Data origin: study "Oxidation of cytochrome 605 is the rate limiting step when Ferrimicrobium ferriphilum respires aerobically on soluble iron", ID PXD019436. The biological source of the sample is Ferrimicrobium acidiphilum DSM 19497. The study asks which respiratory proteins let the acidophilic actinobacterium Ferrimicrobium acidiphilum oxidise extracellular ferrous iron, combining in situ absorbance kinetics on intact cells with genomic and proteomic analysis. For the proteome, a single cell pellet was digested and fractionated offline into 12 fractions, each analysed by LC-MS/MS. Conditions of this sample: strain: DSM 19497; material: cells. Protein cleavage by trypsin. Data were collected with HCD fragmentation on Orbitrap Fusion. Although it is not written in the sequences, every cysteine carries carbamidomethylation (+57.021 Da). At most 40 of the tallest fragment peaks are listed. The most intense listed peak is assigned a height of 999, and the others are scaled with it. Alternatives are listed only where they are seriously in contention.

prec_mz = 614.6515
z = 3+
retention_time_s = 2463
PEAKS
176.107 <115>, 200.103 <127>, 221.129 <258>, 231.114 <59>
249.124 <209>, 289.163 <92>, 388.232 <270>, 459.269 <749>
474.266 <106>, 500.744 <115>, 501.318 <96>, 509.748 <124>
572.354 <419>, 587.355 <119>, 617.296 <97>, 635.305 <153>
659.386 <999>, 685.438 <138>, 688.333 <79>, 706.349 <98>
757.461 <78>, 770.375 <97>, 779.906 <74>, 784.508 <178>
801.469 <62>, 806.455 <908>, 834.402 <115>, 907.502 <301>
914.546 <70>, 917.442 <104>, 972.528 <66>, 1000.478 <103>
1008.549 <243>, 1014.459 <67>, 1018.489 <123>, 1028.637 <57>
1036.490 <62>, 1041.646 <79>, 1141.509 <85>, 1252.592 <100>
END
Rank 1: FTSQ[Deamidated]GLAQTTFSIAVNR (95%)
PTMs: deamidation on Q4
Formula: C81H128N22O27
Matched intensity: 75%
Backbone bonds with an ion: 11 of 16
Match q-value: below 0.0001
Species: Ferrimicrobium acidiphilum
Precursor neutral mass: 1840.933 Da
Stretches of unproven order: F1-T2, S3-L6, N16-R17
Peak assignments:
| m/z | ion |
|---|---|
| 659.39 | y6+ |
| 806.46 | y7+ |
| 459.27 | y4+ |
| 572.35 | y5+ |
| 907.50 | y8+ |
| 388.23 | y3+ |
| 221.13 | a2+ |
| 1008.55 | y9+ |
| 249.12 | b2+ |
| 635.31 | b6+ |
| 200.10 | internal-AQ |
| 1018.49 | b10-H2O+ |
| 834.40 | b8+ |
| 917.44 | b9-H2O+ |
| 1252.59 | b12-H2O+ |
| 706.35 | b7+ |
| 617.30 | b6-H2O+ |
| 289.16 | y2+ |
| 688.33 | b7-H2O+ |
| 1036.49 | b10+ |
| 231.11 | b2-H2O+ |